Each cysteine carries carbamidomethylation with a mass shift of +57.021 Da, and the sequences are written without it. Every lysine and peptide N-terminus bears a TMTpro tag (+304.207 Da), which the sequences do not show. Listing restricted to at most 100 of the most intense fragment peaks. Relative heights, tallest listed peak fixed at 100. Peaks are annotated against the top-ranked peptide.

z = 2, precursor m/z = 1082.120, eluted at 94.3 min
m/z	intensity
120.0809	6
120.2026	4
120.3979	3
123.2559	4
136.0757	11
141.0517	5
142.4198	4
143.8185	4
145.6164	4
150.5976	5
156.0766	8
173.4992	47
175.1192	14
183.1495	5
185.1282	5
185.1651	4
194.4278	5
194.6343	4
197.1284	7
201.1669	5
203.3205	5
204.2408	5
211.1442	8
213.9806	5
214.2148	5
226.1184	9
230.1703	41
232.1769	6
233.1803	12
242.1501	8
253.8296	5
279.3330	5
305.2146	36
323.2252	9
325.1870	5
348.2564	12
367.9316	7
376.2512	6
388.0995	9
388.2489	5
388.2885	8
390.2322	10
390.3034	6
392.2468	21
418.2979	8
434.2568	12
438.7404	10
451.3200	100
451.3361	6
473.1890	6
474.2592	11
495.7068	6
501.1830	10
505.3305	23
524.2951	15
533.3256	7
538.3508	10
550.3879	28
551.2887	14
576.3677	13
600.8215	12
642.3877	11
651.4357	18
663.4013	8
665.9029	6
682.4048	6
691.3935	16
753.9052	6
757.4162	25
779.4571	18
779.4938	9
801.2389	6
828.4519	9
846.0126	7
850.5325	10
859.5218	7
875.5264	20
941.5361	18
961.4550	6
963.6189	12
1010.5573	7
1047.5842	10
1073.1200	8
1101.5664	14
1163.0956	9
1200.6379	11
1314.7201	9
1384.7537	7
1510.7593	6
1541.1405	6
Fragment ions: 451.3200 y1, 305.2146 cleaved tag, 550.3879 y2, 757.4162 b4, 505.3305 b2, 392.2468 b1, 941.5361 b6, 651.4357 y3, 551.2887 b7²⁺, 1101.5664 b7, 600.8215 b8²⁺, 963.6189 y6, 642.3877 b3, 1200.6379 b8, 850.5325 y5, 779.4938 y4, 828.4519 b5, 1073.1200 parent-H2O²⁺, 1384.7537 b10
Sequence: SLHDALCVLAQTVK (0.99)
Modified residues: only the fixed ones
Share of listed intensity explained: 38%
Bonds covered: 13 of 13
Neutral mass: 2162.225 Da
Residues the ladder does not order: none

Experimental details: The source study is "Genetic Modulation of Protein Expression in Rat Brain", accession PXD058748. Sample from Rattus norvegicus. Protease for the digest: trypsin. Fragmentation by HCD; spectra measured on Orbitrap Fusion.